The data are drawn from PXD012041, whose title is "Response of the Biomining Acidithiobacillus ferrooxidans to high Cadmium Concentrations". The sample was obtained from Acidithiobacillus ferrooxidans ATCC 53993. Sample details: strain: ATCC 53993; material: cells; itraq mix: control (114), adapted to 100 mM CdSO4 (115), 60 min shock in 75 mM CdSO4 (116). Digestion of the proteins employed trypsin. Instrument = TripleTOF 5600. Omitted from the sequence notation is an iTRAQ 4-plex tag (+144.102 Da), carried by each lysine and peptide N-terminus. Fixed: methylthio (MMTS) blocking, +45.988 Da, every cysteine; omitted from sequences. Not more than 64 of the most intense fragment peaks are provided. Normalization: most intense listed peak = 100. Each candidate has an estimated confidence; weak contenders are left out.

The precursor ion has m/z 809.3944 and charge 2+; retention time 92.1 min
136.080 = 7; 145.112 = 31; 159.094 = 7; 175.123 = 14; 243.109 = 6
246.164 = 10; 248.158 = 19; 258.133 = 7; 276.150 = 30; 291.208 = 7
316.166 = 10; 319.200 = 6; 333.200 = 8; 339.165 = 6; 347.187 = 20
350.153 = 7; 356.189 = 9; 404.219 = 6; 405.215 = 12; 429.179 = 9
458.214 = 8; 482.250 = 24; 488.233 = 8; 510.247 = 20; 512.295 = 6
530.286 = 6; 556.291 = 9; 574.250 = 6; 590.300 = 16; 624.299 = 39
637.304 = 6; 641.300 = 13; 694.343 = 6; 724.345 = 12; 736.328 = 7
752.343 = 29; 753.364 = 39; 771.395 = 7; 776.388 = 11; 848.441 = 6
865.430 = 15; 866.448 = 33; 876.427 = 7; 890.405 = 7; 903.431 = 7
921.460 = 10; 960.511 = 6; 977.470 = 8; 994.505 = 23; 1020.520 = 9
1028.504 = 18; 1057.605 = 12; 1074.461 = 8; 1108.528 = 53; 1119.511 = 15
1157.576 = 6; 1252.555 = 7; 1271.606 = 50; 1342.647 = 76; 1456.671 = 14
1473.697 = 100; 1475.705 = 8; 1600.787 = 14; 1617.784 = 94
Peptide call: MAYNQLYWASAR - almost certain, 99%
Modified residues: only the fixed ones
Chemical formula: C71[13C]3H108N19[15N]O19S
Calculated mass: 1616.7891 Da
Precursor error: -9.2 ppm
Matched intensity: 54%
Bond coverage: 8 of 11
Species: Acidithiobacillus ferrooxidans
Order not shown by the fragments: A9-R12
Labelled peaks:
ion	m/z
immonium W	159.094
int. NQ	243.109
a1	248.158
b1	276.150
b2	347.187
int. NQL	356.189
y4	404.219
a3	482.250
b3	510.247
y5	590.300
b4	624.299
y6-NH3	736.328
b5	752.343
y6	753.364
y7-H2O	848.441
b6	865.430
y7	866.448
y8-NH3	977.470
y8	994.505
b7	1028.504
y10	1271.606
y11	1342.647
precursor	1617.784